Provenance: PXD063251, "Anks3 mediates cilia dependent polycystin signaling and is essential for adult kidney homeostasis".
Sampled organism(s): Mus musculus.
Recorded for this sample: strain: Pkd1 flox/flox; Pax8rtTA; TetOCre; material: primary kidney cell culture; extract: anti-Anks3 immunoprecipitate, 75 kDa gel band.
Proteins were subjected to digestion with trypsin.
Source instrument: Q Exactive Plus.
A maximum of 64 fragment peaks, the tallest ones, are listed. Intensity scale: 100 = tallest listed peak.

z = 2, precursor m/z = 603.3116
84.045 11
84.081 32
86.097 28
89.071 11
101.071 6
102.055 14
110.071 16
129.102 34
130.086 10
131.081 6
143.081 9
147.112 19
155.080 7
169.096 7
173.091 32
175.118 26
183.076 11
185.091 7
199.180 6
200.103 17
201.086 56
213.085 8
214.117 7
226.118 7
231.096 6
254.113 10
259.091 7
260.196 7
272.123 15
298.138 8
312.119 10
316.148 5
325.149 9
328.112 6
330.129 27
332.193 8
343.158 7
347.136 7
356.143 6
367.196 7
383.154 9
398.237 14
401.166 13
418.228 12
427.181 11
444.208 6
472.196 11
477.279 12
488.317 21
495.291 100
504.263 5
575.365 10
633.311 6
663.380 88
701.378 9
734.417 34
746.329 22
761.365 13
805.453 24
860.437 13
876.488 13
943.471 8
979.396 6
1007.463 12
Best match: AEEAAAPAPPGPK
Confidence in the match: 99%
Modifications: none; Monoisotopic mass: 1204.6088 Da; Intensity explained: 63%; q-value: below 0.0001; Order not fixed by the main ion series: A1-E2, P7-A8, P10-P12
What each peak is:
495.291	y5
663.380	y7
201.086	b2
129.102	y1-H2O
734.417	y8
173.091	a2
84.081	imm(K-NH3)
330.129	b3
805.453	y9
147.112	y1
272.123	EAA internal
102.055	imm(E)
398.237	y4
401.166	b4
876.488	y10
84.045	imm(E-H2O)
183.076	b2-H2O
130.086	y1-NH3
254.113	EAA-H2O internal
312.119	b3-H2O
383.154	b4-H2O
143.081	AA internal
332.193	y7 2+
259.091	EE internal
343.158	EAAA internal
169.096	AP internal
155.080	PG internal
214.117	AAA internal
231.096	EE-CO internal
Further peaks fit a co-eluting peptide: AQM[Oxidation]VQEDLEK/2 at m/z 603.79, with b2 200.103, b3 347.136, y4 504.263, y6 761.365, y7 860.437, y8 1007.463